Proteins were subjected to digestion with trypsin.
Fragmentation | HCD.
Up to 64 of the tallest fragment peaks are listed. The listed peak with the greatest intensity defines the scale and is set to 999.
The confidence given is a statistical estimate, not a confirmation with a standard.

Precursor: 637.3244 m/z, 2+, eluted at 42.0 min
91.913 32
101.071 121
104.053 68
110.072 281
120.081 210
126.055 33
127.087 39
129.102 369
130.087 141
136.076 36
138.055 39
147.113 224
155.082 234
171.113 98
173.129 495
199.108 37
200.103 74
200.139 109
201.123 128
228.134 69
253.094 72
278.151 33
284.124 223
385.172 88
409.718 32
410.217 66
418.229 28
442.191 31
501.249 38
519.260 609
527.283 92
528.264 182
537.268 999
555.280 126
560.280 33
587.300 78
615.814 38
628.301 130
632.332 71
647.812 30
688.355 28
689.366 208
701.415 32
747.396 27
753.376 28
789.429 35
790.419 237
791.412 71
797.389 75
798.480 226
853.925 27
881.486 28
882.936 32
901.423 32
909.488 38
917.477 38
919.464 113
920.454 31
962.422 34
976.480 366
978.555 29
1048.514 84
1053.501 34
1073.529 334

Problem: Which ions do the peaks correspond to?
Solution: 147.113 (y1), 278.151 (y2), 519.260 (y5), 689.366 (y7), 790.419 (y8), 919.464 (y9), 976.480 (y10), 1073.529 (y11), 537.268 (y11++), 201.123 (b2), 129.102 (y1-H2O), 130.087 (y1-NH3), 501.249 (y5-H2O), 528.264 (y11-H2O++), 173.129 (a2), 127.087 (int(PG-CO)), 155.082 (int(PG)), 171.113 (int(GL)), 284.124 (int(PGE)), 385.172 (int(PGET)), 442.191 (int(PGETG)), 555.280 (int(PGETGL)), 104.053 (imm M)

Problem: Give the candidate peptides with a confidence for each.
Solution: TVPGETGLPGSMK, 0.99